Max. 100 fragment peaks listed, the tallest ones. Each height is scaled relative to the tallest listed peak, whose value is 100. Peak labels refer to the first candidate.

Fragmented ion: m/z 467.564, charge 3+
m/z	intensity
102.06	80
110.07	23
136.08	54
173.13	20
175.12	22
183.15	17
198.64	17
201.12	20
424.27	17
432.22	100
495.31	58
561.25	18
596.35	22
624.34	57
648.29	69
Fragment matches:
175.12 y1
432.22 y3
561.25 y4
648.29 y5
424.27 b4
495.31 b5
624.34 b6
596.35 a6
102.06 Imm-E
Possible identities:
1) GRPLAEESEQER: confident
Modifications: none; Calculated mass: 1399.6692 Da; Intensity explained: 75%; Backbone bonds with an ion: 7 of 11; Protein: Solute carrier family 35 member F6 (SLC35F6, Q8N357); Position in protein: 347-358; Precursor neutral mass: 1399.670 Da

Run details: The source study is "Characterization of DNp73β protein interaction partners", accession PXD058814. The sample was obtained from Homo sapiens. Conditions of this sample: strain: Saos-2; material: cells; genotype: adenoviral overexpression of DNp73beta; extract: co-immunoprecipitate. Cleavage enzyme: trypsin. Acquisition details: instrument Q Exactive HF, fragmentation HCD.